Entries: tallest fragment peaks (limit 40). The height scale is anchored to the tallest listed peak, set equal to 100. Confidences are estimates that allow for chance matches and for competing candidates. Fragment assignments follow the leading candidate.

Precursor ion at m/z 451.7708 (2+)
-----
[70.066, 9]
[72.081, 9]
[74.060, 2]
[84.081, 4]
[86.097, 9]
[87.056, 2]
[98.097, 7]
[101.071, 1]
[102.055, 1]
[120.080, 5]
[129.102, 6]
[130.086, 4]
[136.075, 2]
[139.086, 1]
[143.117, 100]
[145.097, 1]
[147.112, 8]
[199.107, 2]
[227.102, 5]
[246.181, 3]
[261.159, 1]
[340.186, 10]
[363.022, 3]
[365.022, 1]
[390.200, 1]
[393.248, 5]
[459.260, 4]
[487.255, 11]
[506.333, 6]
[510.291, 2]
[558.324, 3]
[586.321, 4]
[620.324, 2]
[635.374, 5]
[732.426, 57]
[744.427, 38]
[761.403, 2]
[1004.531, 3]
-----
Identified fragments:
mz,ion
70.066,Imm-P
72.081,Imm-V
84.081,Imm-K-NH3
86.097,Imm-L/I
102.055,Imm-E
120.080,Imm-F
129.102,y1-H2O
130.086,y1-NH3
143.117,a1
147.112,y1
199.107,int PE-CO
227.102,int PE
246.181,y2
261.159,int LF
340.186,int PEL
390.200,int ELF
393.248,y3
487.255,int PELF
506.333,y4
510.291,b4
586.321,int PELFV
635.374,y5
732.426,y6
Rank 1: [Carbamidomethyl]-LPELFVK, fairly confident, 90%
Chemical formula: C44H71N9O11 | Calculated monoisotopic mass: 901.5273 Da | Precursor mass error: -0.3 ppm | Species: Flavobacterium johnsoniae | Stretches of unproven order: none

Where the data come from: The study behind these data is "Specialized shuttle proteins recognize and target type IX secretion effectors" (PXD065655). This one is from Flavobacterium johnsoniae. For digestion, trypsin was used. The instrument used was Q Exactive Plus. The peak lists were processed by MaxQuant, which moves fragments of known charge to their 1+ m/z.